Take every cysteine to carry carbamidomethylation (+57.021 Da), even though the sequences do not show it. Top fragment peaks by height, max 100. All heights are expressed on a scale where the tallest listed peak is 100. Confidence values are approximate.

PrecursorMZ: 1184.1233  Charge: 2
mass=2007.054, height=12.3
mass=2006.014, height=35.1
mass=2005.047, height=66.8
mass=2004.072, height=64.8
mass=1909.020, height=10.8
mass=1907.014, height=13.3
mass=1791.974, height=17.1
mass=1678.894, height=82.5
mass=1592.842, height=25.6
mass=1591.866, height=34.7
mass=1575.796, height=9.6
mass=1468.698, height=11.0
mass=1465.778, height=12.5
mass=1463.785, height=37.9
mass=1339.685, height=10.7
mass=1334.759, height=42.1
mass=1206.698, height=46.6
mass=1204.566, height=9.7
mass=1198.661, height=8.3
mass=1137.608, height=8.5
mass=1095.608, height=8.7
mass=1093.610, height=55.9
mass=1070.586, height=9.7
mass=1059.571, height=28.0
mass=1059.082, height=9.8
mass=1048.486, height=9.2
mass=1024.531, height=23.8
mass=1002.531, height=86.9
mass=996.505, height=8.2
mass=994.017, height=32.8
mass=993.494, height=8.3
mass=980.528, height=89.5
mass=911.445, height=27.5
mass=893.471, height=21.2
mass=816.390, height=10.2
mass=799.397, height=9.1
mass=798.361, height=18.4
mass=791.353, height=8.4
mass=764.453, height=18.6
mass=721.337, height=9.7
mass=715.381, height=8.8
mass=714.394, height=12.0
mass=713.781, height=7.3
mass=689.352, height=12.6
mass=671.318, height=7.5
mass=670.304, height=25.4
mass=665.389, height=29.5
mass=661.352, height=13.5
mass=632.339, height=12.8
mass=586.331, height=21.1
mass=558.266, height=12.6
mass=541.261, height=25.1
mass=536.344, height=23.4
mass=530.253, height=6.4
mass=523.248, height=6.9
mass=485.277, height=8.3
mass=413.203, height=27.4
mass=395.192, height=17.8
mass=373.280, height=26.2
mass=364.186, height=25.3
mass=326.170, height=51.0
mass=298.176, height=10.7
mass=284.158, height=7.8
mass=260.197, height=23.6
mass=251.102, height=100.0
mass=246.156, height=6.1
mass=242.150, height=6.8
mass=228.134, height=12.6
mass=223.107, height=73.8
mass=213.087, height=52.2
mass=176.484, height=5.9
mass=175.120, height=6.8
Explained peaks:
b2 251.102
y8 980.528
y17^2 1002.531
y14 1678.894
a2 223.107
y17 2004.072
y9 1093.610
internal PD 213.087
internal LPD 326.170
y10 1206.698
y11 1334.759
y12 1463.785
y13 1591.866
y17-NH3^2 994.017
y5 665.389
internal PDLS 413.203
y3 373.280
internal PDLSQE 670.304
b3 364.186
internal PDLSQ 541.261
y2 260.197
y4 536.344
y6 764.453
y15 1791.974
a6 661.352
y16 1907.014
b6 689.352
y18^2 1059.082
internal QL 242.150
Match: SYLPDLSQEQLLSEVEYLLK (secure, 99%)
Mods: none | Calculated monoisotopic mass: 2366.2257 Da | Mass error: +2.7 ppm | Matched intensity: 66% | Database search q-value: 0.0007 | Neutral mass: 2366.232 Da | Specificity: one end was not made by the enzyme | Stretches of unproven order: S1-Y2, S13-E14, L19-K20

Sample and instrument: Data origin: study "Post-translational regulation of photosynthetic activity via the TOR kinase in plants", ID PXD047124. The material is from Nicotiana benthamiana. Recorded for this sample: material: leaf; treatment: vehicle (DMSO). Digestion: trypsin. Spectra were acquired by HCD fragmentation; the instrument was Q Exactive.